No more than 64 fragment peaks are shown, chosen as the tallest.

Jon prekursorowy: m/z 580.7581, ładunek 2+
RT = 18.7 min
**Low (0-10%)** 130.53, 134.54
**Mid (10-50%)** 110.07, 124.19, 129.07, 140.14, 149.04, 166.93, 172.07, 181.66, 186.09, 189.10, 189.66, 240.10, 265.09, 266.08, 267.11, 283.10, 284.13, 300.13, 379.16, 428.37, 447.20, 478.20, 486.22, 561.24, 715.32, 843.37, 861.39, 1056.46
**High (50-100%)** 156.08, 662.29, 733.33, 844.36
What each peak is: y6 = 733.33, y1 = 156.08, y5 = 662.29, y7-NH3 = 844.36, b3 = 300.13, y7 = 861.39, y4 = 561.24, y7-H2O = 843.37, b3-NH3 = 283.10, y6-H2O = 715.32, y3 = 447.20, b2 = 172.07, immonium H = 110.07, y2-NH3 = 267.11, y8-H2O++ = 486.22, int(GQ) = 186.09, int(TNY) = 379.16, y2 = 284.13
Candidate: NGQQATNYQH [99%]
Modifications: none; Molecular formula: C47H69N17O18; Cleavages seen: 8 of 9; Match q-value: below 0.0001; Precursor neutral mass: 1159.502 Da

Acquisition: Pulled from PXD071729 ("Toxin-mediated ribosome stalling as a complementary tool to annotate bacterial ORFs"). Sample origin: Mycobacterium tuberculosis H37Rv. The sample was digested using trypsin. Instrument used: Orbitrap Eclipse.